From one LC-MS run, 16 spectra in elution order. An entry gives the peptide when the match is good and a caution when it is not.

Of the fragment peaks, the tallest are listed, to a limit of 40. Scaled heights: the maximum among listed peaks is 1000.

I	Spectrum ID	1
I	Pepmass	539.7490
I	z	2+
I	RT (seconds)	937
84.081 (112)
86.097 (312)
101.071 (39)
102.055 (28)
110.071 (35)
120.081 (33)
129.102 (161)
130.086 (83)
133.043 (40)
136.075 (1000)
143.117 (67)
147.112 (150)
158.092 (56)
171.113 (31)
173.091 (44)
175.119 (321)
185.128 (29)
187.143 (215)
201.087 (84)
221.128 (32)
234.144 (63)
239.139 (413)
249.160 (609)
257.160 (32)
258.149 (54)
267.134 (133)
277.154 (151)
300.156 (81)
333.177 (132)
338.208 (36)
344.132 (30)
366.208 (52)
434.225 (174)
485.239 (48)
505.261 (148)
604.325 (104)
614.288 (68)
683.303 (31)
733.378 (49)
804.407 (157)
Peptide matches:
* M(+15.99)E(-18.01)LLEC(+57.02)ASK | very low, 30%
* M(+15.99)ELLE(-18.01)C(+57.02)ASK | very low, 10%
Peak labels under the best match:
m/z 147.112: y1
m/z 234.144: y2
m/z 485.239: b4
m/z 614.288: b5
m/z 129.102: y1-18
m/z 130.086: y1-17
m/z 84.081: immonium K-17
m/z 86.097: immonium L/I
m/z 102.055: immonium E
m/z 133.043: immonium C(cam)

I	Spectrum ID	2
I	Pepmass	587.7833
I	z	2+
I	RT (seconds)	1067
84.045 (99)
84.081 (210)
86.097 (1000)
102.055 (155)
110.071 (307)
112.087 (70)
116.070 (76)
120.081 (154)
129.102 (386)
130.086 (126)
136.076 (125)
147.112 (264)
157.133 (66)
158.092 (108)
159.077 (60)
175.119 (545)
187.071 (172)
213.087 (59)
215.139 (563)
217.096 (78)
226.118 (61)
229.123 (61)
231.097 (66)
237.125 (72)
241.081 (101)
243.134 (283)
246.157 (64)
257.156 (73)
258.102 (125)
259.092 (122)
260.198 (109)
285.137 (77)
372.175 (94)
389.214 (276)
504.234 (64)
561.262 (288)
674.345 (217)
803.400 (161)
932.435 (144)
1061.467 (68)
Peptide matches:
* IEEELGDE(+14.02)AR | fairly high, 90%
Modifications: methylation on E8
Formula: C48H79N13O21
Backbone bonds with an ion: 9 of 9
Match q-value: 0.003
Protein: Gamma-enolase (Eno2, P17183)
Species: Mus musculus
Residues the ladder does not order: none
Peak labels:
m/z 175.119: y1
m/z 246.157: y2
m/z 389.214: y3
m/z 504.234: y4
m/z 561.262: y5
m/z 674.345: y6
m/z 932.435: y8
m/z 1061.467: y9
m/z 243.134: b2
m/z 372.175: b3
m/z 158.092: y1-17
m/z 215.139: a2
m/z 231.097: int(EE-28)
m/z 241.081: int(EE-18)
m/z 259.092: int(EE)
m/z 84.045: immonium E-18
m/z 86.097: immonium L/I
m/z 102.055: immonium E
m/z 112.087: immonium R-17

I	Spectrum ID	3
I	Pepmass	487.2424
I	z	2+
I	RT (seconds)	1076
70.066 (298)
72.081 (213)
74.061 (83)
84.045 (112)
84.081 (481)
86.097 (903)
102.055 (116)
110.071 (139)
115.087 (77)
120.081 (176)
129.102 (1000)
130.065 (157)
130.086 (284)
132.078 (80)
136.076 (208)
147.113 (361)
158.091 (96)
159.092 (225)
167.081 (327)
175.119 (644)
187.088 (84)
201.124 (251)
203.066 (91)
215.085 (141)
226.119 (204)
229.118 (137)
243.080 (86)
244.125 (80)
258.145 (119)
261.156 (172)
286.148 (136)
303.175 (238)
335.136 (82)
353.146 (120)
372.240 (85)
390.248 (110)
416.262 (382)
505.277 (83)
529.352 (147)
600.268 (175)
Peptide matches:
* (-18.01)-EMSDIIQR | medium, 70%
Peak labels:
m/z 175.119: y1
m/z 303.175: y2
m/z 416.262: y3
m/z 243.080: b2
m/z 158.091: y1-17
m/z 286.148: y2-17
m/z 84.045: a1
m/z 215.085: a2
m/z 86.097: immonium L/I
m/z 102.055: immonium E

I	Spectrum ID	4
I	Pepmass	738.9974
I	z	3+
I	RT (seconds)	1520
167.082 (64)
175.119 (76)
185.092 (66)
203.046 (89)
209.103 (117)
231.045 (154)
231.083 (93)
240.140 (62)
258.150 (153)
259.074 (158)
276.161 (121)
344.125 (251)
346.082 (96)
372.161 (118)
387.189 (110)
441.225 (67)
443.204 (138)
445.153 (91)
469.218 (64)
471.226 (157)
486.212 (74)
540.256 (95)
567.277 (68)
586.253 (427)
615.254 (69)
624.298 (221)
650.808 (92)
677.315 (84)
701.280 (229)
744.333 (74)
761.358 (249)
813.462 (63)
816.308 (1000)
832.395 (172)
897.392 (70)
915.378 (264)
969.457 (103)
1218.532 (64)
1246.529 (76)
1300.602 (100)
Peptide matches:
* M(+15.99)E(-18.01)IVDDDVPSFHAHGYQEK | fairly high, 90%
Modifications: oxidation on M1 and dehydration on E2
Formula: C97H139N25O33S
Backbone bonds with an ion: 12 of 18
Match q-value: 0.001
Protein: Beta-crystallin B2 (Crybb2, P62696)
Species: Mus musculus
Residues the ladder does not order: M1-E2, P9-F11, Y16-K19
Peak labels:
m/z 567.277: y4
m/z 624.298: y5
m/z 761.358: y6
m/z 832.395: y7
m/z 969.457: y8
m/z 1300.602: y11
m/z 650.808: y11^2+
m/z 259.074: b2
m/z 372.161: b3
m/z 471.226: b4
m/z 586.253: b5
m/z 701.280: b6
m/z 816.308: b7
m/z 915.378: b8
m/z 1246.529: b11
m/z 387.189: y3-17
m/z 744.333: y6-17
m/z 1218.532: a11
m/z 167.082: int(PS-18)
m/z 185.092: int(PS)
m/z 209.103: int(HA)
m/z 443.204: int(SFHA)
m/z 445.153: int(VDDD)
m/z 469.218: int(PSFH)
m/z 486.212: int(HGYQ)
m/z 540.256: int(PSFHA)
m/z 677.315: int(PSFHAH)

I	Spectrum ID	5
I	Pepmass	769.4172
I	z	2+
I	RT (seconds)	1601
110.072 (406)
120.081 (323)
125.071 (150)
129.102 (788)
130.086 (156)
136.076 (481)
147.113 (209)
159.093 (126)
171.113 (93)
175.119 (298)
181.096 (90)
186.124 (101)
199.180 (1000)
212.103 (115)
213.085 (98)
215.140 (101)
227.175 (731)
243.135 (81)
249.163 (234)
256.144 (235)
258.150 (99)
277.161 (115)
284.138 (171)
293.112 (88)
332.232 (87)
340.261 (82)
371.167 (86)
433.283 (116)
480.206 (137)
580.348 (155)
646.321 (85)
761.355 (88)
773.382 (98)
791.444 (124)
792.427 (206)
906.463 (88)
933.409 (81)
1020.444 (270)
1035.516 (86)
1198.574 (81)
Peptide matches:
* IILYENPN(+0.98)FTGKK | medium, 80%
* IILYEN(+0.98)PNFTGKK | very low, 15%
Protein: Beta-crystallin B2 (Crybb2, P62696)
Species: Mus musculus
Peak labels under the best match:
m/z 147.113: y1
m/z 332.232: y3
m/z 433.283: y4
m/z 580.348: y5
m/z 792.427: y7
m/z 906.463: y8
m/z 1035.516: y9
m/z 1198.574: y10
m/z 227.175: b2
m/z 340.261: b3
m/z 129.102: y1-18
m/z 130.086: y1-17
m/z 199.180: a2
m/z 186.124: int(GK)
m/z 212.103: int(NP)
m/z 293.112: int(YE)
m/z 646.321: int(PN(+0.98)FTGK)
m/z 120.081: immonium F
m/z 136.076: immonium Y

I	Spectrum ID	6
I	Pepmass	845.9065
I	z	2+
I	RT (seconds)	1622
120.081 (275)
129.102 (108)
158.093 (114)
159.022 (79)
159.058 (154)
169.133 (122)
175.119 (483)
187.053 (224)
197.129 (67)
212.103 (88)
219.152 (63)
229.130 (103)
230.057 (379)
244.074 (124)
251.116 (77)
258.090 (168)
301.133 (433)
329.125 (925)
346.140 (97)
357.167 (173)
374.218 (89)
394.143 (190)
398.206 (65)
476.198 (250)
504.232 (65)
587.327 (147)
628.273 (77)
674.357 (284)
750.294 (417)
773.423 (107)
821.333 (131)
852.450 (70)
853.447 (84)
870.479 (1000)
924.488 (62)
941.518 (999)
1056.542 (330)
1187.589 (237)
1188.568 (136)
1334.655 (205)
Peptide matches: not identified

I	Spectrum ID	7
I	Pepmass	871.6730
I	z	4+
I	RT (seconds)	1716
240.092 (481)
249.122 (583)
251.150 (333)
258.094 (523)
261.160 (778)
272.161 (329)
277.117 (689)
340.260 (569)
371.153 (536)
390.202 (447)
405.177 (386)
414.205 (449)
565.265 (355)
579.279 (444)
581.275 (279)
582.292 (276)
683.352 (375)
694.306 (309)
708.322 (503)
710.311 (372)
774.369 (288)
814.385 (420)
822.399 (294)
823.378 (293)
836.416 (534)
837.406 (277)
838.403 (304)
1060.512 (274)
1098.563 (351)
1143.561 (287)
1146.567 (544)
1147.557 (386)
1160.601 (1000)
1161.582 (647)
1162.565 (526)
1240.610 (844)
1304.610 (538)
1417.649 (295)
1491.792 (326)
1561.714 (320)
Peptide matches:
* IIIFEQENFQGHSHELSGPC(+57.02)PNLKETGME(+14.02)K | very low, 30%
Peak labels:
m/z 579.279: y5
m/z 708.322: y6
m/z 836.416: y7
m/z 1160.601: y10
m/z 1561.714: y14
m/z 340.260: b3
m/z 272.161: y2-18
m/z 1143.561: y10-17
m/z 390.202: int(IFE)
m/z 405.177: int(FEQ)

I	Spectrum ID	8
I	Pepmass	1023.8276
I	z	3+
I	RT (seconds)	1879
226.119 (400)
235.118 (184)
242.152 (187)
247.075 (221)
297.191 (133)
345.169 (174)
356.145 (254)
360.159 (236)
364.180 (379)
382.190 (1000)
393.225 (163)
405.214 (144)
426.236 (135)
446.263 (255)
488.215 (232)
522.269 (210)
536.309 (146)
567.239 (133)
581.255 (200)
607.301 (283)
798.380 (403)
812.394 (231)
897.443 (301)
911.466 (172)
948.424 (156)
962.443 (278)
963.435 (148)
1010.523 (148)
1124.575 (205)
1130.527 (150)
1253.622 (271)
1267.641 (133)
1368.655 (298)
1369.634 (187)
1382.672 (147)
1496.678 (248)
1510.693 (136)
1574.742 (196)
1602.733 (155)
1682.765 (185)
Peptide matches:
* LMHPQPE(+14.02)DPAKESVQDENLVFEEFAR | medium, 65%
* LMHPQPEDPAKE(+14.02)SVQDENLVFEEFAR | very low, 10%
* LMHPQPEDPAKESVQDE(+14.02)NLVFEEFAR | very low, 5%
Peak labels under the best match:
m/z 393.225: y3
m/z 522.269: y4
m/z 798.380: y6
m/z 897.443: y7
m/z 1010.523: y8
m/z 1124.575: y9
m/z 1253.622: y10
m/z 1368.655: y11
m/z 1496.678: y12
m/z 382.190: b3
m/z 607.301: b5
m/z 962.443: b8
m/z 1130.527: b10
m/z 364.180: b3-18
m/z 1369.634: b12-18
m/z 226.119: int(PQ)
m/z 235.118: int(HP)
m/z 297.191: int(PAK)
m/z 356.145: int(PE(+14.02)D)
m/z 426.236: int(PAKE)
m/z 581.255: int(PQPE(+14.02)D)

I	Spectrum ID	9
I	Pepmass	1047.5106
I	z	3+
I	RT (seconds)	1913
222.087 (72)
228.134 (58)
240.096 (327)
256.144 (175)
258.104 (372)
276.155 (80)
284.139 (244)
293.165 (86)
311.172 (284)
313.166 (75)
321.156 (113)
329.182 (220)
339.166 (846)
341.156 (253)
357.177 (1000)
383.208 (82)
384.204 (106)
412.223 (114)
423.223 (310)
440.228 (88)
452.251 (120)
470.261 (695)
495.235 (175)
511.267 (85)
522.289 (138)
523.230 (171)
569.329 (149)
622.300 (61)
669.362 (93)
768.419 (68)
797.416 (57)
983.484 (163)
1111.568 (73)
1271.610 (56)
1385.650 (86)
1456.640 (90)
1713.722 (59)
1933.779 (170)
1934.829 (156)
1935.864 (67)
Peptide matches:
* (+42.01)-AGSVLVQAGPWVGYEQANC(+57.02)KGEQFVFEK | fairly high, 90%
Modifications: acetylation on the N-terminus and carbamidomethylation on C19
Formula: C142H210N36O43S
Backbone bonds with an ion: 14 of 27
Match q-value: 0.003
Protein: Beta-crystallin B2 (Crybb2, P62696)
Species: Mus musculus
Residues the ladder does not order: A1-S3, Q7-A8, G9-A17, G21-E22, E27-K28
Peak labels:
m/z 276.155: y2
m/z 423.223: y3
m/z 522.289: y4
m/z 669.362: y5
m/z 797.416: y6
m/z 983.484: y8
m/z 1111.568: y9
m/z 1271.610: y10
m/z 1385.650: y11
m/z 258.104: b3
m/z 357.177: b4
m/z 470.261: b5
m/z 569.329: b6
m/z 768.419: b8
m/z 240.096: b3-18
m/z 339.166: b4-18
m/z 452.251: b5-18
m/z 329.182: a4
m/z 228.134: int(VQ)
m/z 256.144: int(PW-28)
m/z 284.139: int(PW)
m/z 383.208: int(PWV)
m/z 440.228: int(GPWV)

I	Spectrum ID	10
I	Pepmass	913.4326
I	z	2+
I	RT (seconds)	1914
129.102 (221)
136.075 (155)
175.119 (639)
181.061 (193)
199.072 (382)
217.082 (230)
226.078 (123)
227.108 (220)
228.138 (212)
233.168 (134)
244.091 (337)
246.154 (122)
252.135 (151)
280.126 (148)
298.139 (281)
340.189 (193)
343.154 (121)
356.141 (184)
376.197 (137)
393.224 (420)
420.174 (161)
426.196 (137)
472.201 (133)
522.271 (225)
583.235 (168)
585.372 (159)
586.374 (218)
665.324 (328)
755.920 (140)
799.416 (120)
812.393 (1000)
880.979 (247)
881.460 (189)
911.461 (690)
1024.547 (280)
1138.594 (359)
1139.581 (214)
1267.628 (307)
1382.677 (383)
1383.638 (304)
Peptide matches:
* ESVQDENLVFE(+14.02)EFAR | fairly high, 85%
* ESVQDENLVFEE(+14.02)FAR | very low, 5%
Modifications: methylation on E11
Formula: C80H120N20O29
Backbone bonds with an ion: 11 of 14
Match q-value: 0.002
Protein: S-arrestin (Sag, P20443)
Species: Mus musculus
Residues the ladder does not order: E1-S2, V3-D5
Peak labels under the best match:
m/z 175.119: y1
m/z 246.154: y2
m/z 393.224: y3
m/z 522.271: y4
m/z 665.324: y5
m/z 812.393: y6
m/z 911.461: y7
m/z 1024.547: y8
m/z 1138.594: y9
m/z 1267.628: y10
m/z 217.082: b2
m/z 376.197: y3-17
m/z 199.072: b2-18
m/z 298.139: b3-18
m/z 426.196: b4-18
m/z 244.091: int(QD)
m/z 420.174: int(FE(+14.02)E)
m/z 472.201: int(VQDE)

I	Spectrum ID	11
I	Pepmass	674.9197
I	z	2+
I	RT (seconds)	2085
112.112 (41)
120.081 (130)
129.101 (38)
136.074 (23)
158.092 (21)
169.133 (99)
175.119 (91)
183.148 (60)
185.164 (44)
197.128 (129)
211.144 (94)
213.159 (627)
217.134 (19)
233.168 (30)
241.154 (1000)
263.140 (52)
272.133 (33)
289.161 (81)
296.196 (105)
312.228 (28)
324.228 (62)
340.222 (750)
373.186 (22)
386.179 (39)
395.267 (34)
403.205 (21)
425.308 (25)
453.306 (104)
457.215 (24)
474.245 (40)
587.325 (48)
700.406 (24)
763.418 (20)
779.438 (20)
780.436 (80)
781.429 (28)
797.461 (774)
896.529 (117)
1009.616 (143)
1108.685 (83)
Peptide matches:
* (+26.02)-TLVLVPLLANNR | fairly high, 90%
Modifications: an acetaldehyde adduct on the N-terminus
Backbone bonds with an ion: 10 of 11
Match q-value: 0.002
Protein: S-arrestin (Sag, P20443)
Species: Mus musculus
Residues the ladder does not order: T1-L2
Peak labels:
m/z 175.119: y1
m/z 289.161: y2
m/z 403.205: y3
m/z 474.245: y4
m/z 587.325: y5
m/z 700.406: y6
m/z 797.461: y7
m/z 896.529: y8
m/z 1009.616: y9
m/z 1108.685: y10
m/z 241.154: b2
m/z 340.222: b3
m/z 453.306: b4
m/z 158.092: y1-17
m/z 272.133: y2-17
m/z 386.179: y3-17
m/z 457.215: y4-17
m/z 780.436: y7-17
m/z 213.159: a2
m/z 312.228: a3
m/z 425.308: a4
m/z 169.133: int(VP-28)
m/z 183.148: int(PL-28)
m/z 197.128: int(VP)
m/z 211.144: int(PL)
m/z 324.228: int(PLL)
m/z 395.267: int(PLLA)

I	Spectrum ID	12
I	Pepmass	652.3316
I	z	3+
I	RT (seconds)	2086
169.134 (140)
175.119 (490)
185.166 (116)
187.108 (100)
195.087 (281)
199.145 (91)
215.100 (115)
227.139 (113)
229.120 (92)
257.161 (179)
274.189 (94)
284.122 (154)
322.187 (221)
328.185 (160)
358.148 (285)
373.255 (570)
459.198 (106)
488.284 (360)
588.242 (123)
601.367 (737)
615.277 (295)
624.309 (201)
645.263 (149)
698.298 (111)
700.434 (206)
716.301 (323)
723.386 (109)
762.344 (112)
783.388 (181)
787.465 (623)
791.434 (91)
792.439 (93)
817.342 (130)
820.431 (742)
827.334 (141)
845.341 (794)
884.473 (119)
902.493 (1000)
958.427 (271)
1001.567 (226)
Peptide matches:
* (+42.01)-LAMQEFM(+15.99)ILPVGASSFR | fairly high, 85%
Modifications: acetylation on the N-terminus and oxidation on M7
Formula: C88H139N21O25S2
Backbone bonds with an ion: 7 of 16
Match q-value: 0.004
Residues the ladder does not order: L1-A2, M3-E5, M7-L9, P10-V11, G12-S15
Peak labels:
m/z 175.119: y1
m/z 322.187: y2
m/z 624.309: y6
m/z 820.431: y8
m/z 227.139: b2
m/z 615.277: b5
m/z 762.344: b6
m/z 199.145: a2

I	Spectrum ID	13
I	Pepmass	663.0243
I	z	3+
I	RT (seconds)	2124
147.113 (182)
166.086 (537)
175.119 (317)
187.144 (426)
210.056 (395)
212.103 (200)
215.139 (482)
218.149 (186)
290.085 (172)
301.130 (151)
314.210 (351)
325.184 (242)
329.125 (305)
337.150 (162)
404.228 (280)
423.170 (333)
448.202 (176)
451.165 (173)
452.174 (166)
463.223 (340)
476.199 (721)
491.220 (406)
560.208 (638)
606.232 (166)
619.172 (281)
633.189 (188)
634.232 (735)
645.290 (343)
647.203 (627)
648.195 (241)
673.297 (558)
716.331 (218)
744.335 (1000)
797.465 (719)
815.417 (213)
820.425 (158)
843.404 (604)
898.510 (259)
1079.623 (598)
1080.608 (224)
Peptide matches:
* M(+15.99)T(-18.01)NTNLAVVFGPNLLWAK | very low, 20%
* M(+15.99)TNT(-18.01)NLAVVFGPNLLWAK | very low, 20%
Peak labels under the best match:
m/z 147.113: y1
m/z 218.149: y2
m/z 404.228: y3
m/z 898.510: y8
m/z 560.208: b5
m/z 673.297: b6
m/z 744.335: b7
m/z 843.404: b8
m/z 325.184: int(PNL)

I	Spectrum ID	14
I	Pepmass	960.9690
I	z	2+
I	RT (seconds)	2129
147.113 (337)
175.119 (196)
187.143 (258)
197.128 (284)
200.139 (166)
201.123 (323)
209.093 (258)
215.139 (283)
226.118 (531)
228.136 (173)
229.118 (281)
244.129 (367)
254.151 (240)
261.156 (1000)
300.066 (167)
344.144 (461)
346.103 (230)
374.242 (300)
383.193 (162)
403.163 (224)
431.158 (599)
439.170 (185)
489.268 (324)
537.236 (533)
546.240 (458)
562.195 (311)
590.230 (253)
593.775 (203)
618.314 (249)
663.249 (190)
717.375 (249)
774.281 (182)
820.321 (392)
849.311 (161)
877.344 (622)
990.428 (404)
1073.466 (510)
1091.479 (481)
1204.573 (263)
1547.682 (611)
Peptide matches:
* M(+15.99)TD(-18.01)IMTEGITIVEDINK | very low, 25%
* MT(-18.01)DIM(+15.99)TEGITIVEDINK | very low, 25%
* M(+15.99)T(-18.01)DIMTEGITIVEDINK | very low, 15%
* M(+15.99)TDIMT(-18.01)EGITIVEDINK | very low, 5%
Peak labels under the best match:
m/z 147.113: y1
m/z 261.156: y2
m/z 374.242: y3
m/z 489.268: y4
m/z 618.314: y5
m/z 717.375: y6
m/z 346.103: b3
m/z 590.230: b5
m/z 820.321: b7
m/z 877.344: b8
m/z 990.428: b9
m/z 1091.479: b10
m/z 1204.573: b11
m/z 1547.682: b14
m/z 244.129: y2-17
m/z 1073.466: b10-18
m/z 187.143: int(IT-28)
m/z 197.128: int(IT-18)
m/z 200.139: int(IN-28)
m/z 201.123: int(VE-28)
m/z 215.139: int(IT)
m/z 228.136: int(IN)
m/z 229.118: int(VE)
m/z 344.144: int(VED)

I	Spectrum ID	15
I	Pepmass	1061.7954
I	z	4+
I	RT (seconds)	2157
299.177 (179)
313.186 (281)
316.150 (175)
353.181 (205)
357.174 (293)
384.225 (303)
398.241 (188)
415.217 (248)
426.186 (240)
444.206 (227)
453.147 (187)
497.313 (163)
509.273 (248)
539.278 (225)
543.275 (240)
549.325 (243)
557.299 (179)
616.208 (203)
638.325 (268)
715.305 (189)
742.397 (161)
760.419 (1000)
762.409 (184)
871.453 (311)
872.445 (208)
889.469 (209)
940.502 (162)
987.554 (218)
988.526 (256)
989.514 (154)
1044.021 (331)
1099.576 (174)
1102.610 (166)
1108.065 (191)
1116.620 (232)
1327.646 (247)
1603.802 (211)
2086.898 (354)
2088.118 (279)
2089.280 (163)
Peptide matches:
* VSVEQIANVVLYSSDYYVKPVASEETQEKVQ(+0.98)PNSTLTK | fairly high, 85%
Modifications: deamidation on Q31
Formula: C188H299N45O66
Backbone bonds with an ion: 11 of 37
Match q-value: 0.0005
Protein: S-arrestin (Sag, P20443)
Species: Mus musculus
Residues the ladder does not order: V1-E4, I6-V9, V10-V18, P20-E24, E25-E28, P32-N33, S34-K38
Peak labels:
m/z 549.325: y5
m/z 760.419: y7
m/z 889.469: y8
m/z 988.526: y9
m/z 1116.620: y10
m/z 1603.802: y14
m/z 1044.021: y19^2+
m/z 1108.065: y20^2+
m/z 415.217: b4
m/z 543.275: b5
m/z 940.502: b9
m/z 742.397: y7-18
m/z 871.453: y8-18
m/z 872.445: y8-17
m/z 1099.576: y20-17^2+
m/z 313.186: int(QIA)
m/z 316.150: int(SVE)
m/z 357.174: int(VEQ)
m/z 384.225: int(ANVV)
m/z 398.241: int(IANV)
m/z 444.206: int(SVEQ)

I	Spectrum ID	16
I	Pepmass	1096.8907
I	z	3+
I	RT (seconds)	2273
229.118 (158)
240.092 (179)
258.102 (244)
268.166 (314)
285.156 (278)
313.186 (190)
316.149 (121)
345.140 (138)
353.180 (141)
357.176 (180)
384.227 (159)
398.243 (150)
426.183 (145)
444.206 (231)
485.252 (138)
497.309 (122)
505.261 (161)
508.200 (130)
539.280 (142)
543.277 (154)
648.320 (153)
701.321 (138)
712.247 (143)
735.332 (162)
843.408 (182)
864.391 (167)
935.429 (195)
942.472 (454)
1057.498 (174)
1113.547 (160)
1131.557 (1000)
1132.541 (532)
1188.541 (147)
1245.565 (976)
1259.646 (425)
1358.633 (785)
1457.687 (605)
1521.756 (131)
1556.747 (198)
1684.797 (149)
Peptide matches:
* VSVEQIANVVLYSSDYYVKPVASEE(+14.02)TQEK | very low, 35%
Peak labels:
m/z 505.261: y4
m/z 648.320: y5
m/z 864.391: y7
m/z 935.429: y8
m/z 1131.557: y10
m/z 1259.646: y11
m/z 543.277: b5
m/z 316.149: y5-17^2+
m/z 1113.547: y10-18
m/z 268.166: b3-18
m/z 285.156: int(ANV)
m/z 313.186: int(QIA)
m/z 357.176: int(VEQ)
m/z 384.227: int(ANVV)
m/z 444.206: int(SVEQ)

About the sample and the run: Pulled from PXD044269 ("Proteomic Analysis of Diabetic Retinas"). Species sampled: Mus musculus. The study asks how diabetes changes the retinal proteome and O-glycoproteome in mice. Retinas from streptozotocin-induced diabetic and vehicle-treated control mice were taken 12 weeks after injection and analysed by global GeLC-MS/MS proteomics, with a separate O-glycan enriched workflow. Conditions of this sample: strain: C57BL/6J; material: retina; extract: global proteome (no glycan enrichment). The proteins were cleaved with trypsin. Instrument = LTQ Orbitrap Velos; fragmentation = HCD.